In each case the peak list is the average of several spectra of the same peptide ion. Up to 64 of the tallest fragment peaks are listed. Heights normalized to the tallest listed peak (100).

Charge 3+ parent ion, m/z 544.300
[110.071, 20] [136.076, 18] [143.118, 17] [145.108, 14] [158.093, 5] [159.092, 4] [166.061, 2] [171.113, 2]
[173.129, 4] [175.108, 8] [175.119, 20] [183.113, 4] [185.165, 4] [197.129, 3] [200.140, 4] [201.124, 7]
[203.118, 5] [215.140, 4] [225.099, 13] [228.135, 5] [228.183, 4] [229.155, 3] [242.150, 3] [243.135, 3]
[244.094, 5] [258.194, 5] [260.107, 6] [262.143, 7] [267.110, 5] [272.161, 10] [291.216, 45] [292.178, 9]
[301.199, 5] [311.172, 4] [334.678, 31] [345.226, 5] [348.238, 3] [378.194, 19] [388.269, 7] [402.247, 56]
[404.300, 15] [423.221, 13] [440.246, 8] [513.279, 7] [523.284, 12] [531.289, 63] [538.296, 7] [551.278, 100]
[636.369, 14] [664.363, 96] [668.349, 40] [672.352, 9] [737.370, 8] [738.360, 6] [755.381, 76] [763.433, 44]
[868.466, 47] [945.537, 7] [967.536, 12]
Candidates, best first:
* [iTRAQ4plex]-FMQLVISHEGGIR	99%
Modified residues: an iTRAQ 4-plex tag on the N-terminus
Chemical formula: C70[13C]3H119N20[15N]O19S
Share of listed intensity explained: 83%
From protein: Myosin-A (MyoA, Q8IDR3)
Residues the ladder does not order: none
Fragment ions:
| m/z | ion |
|---|---|
| 110.071 | imm(H) |
| 143.118 | int. GI-28 |
| 145.108 | cleaved tag |
| 158.093 | y1-17 |
| 171.113 | int. GI |
| 173.129 | int. IS-28 |
| 175.119 | y1 |
| 183.113 | int. IS-18 |
| 201.124 | int. IS |
| 225.099 | int. SH |
| 228.135 | int. GGI |
| 242.150 | int. QL |
| 244.094 | int. EGG |
| 260.107 | int. MQ |
| 267.110 | int. HE |
| 292.178 | b1 |
| 334.678 | y6^2+ |
| 345.226 | y3 |
| 378.194 | y7^2+ |
| 402.247 | y4 |
| 423.221 | b2 |
| 513.279 | y5-18 |
| 523.284 | a3 |
| 531.289 | y5 |
| 538.296 | parent-18^3+ |
| 551.278 | b3 |
| 636.369 | a4 |
| 664.363 | b4 |
| 668.349 | y6 |
| 672.352 | b11^2+ |
| 737.370 | y7-18 |
| 738.360 | y7-17 |
| 755.381 | y7 |
| 763.433 | b5 |
| 868.466 | y8 |
| 945.537 | b7-18 |
| 967.536 | y9 |

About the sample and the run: The biological material was derived from Plasmodium falciparum. Fragmentation method: HCD.